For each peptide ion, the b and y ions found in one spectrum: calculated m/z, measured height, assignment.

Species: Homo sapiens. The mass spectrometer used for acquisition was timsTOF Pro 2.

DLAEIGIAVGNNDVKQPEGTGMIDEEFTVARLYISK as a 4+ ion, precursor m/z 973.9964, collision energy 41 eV
300.155 554 b(3)
347.229 663 y(3)
429.198 518 b(4)
525.819 853 y(9)++
542.282 467 b(5)
599.304 277 b(6)
712.388 474 b(7)
783.425 722 b(8)
882.493 503 b(9)
936.482 999 y(16)++
960.987 977 b(19)++
1015.517 518 y(18)++
1128.564 583 y(20)++

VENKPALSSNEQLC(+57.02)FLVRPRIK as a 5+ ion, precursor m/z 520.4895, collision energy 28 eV
463.751 262 b(9)++
513.351 326 y(4)
514.840 335 y(8)++
520.772 449 b(10)++
568.309 184 b(5)
594.855 999 y(9)++
639.346 285 b(6)
651.397 536 y(10)++
715.427 384 y(11)++
752.430 149 b(7)
839.462 128 b(8)
926.494 344 b(9)
1043.541 245 b(18)++
1064.588 282 y(18)++

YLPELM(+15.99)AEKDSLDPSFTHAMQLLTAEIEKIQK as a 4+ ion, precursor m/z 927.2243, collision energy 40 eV
277.155 734 b(2)
479.782 265 y(8)++
758.477 568 y(6)
761.361 916 b(13)++
763.370 204 b(6)
834.407 643 b(7)
876.987 674 y(15)++
887.520 999 y(7)
927.511 590 y(16)++
958.557 454 y(8)
963.449 295 b(8)
1044.562 969 y(18)++
1081.509 802 b(19)++
1091.544 447 b(9)
1093.088 628 y(19)++
1150.601 500 y(20)++
1172.688 734 y(10)
1206.571 976 b(10)
1267.601 878 b(22)++
1285.773 590 y(11)
1324.143 348 b(23)++
1406.687 416 b(12)
1410.185 68 b(25)++
1521.714 333 b(13)

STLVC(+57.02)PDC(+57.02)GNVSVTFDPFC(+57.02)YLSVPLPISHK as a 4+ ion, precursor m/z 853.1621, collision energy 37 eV
302.171 64 b(3)
401.239 634 b(4)
489.293 327 y(9)++
561.270 723 b(5)
791.477 929 y(7)
829.442 621 y(14)++
886.956 743 y(15)++
890.546 480 y(8)
960.490 455 y(16)++
977.578 506 y(9)
990.402 295 b(9)
1011.014 685 y(17)++
1104.064 864 y(19)++
1104.445 999 b(10)
1153.598 403 y(20)++
1203.513 122 b(11)
1376.659 327 y(24)++
1413.756 378 y(12)
1637.730 391 b(15)

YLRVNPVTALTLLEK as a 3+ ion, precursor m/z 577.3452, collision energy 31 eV
323.687 798 b(5)++
372.214 492 b(6)++
433.256 154 b(3)
472.272 231 b(8)++
532.324 290 b(4)
603.371 338 y(5)
646.367 999 b(5)
716.455 205 y(6)
783.983 362 y(14)++
787.492 296 y(7)
842.488 172 b(7)
888.540 489 y(8)
1014.573 252 b(9)